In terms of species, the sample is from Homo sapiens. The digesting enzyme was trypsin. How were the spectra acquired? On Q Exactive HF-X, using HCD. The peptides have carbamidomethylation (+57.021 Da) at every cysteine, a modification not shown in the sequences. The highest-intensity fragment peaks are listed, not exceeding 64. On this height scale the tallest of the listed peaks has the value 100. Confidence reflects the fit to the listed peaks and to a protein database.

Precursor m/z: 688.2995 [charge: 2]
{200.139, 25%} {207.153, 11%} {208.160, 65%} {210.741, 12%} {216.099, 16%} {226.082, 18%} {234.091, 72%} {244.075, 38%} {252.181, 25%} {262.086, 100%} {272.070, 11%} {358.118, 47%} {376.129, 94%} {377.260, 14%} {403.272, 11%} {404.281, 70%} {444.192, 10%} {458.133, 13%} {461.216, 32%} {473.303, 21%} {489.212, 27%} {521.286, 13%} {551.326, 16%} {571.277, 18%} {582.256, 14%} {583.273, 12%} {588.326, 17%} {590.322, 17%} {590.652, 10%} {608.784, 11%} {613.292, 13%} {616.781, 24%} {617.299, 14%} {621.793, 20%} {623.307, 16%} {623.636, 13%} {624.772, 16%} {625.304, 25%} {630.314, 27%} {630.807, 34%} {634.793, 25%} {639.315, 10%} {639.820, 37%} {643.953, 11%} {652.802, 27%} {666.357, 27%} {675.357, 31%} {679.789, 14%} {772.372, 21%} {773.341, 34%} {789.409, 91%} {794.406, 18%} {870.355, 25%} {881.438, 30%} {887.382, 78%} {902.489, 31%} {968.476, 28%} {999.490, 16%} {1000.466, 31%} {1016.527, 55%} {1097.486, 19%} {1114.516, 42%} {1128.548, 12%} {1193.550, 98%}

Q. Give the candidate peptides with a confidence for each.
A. CTNINSDS[Phospho]PVGK[Label:2H(4)] (confidence 0.99)

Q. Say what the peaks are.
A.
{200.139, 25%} [?] {207.153, 11%} [?] {208.160, 65%} [y2] {210.741, 12%} [?] {216.099, 16%} [internal TN] {226.082, 18%} [?] {234.091, 72%} [a2] {244.075, 38%} [b2-H2O] {252.181, 25%} [?] {262.086, 100%} [b2] {272.070, 11%} [?] {358.118, 47%} [b3-H2O] {376.129, 94%} [b3] {377.260, 14%} [?] {403.272, 11%} [?] {404.281, 70%} [y4] {444.192, 10%} [y8++] {458.133, 13%} [?] {461.216, 32%} [a4] {473.303, 21%} [y5-H3PO4] {489.212, 27%} [b4] {521.286, 13%} [?] {551.326, 16%} [?] {571.277, 18%} [y5] {582.256, 14%} [?] {583.273, 12%} [?] {588.326, 17%} [y6-H3PO4] {590.322, 17%} [?] {590.652, 10%} [?] {608.784, 11%} [?] {613.292, 13%} [?] {616.781, 24%} [?] {617.299, 14%} [?] {621.793, 20%} [?] {623.307, 16%} [?] {623.636, 13%} [?] {624.772, 16%} [?] {625.304, 25%} [?] {630.314, 27%} [?] {630.807, 34%} [?] {634.793, 25%} [?] {639.315, 10%} [p-H3PO4++] {639.820, 37%} [?] {643.953, 11%} [?] {652.802, 27%} [?] {666.357, 27%} [?] {675.357, 31%} [y7-H3PO4] {679.789, 14%} [p-NH3++] {772.372, 21%} [?] {773.341, 34%} [y7] {789.409, 91%} [y8-H3PO4] {794.406, 18%} [?] {870.355, 25%} [y8-NH3] {881.438, 30%} [?] {887.382, 78%} [y8] {902.489, 31%} [y9-H3PO4] {968.476, 28%} [?] {999.490, 16%} [?] {1000.466, 31%} [y9] {1016.527, 55%} [y10-H3PO4] {1097.486, 19%} [y10-NH3] {1114.516, 42%} [y10] {1128.548, 12%} [?] {1193.550, 98%} [?]

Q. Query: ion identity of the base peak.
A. The ion observed at m/z 262.086 is b2. It represents the first 2 residues (CT), charge 1+.

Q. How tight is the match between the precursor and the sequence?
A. m/z (calc) = 688.2967; error = +4.1 ppm.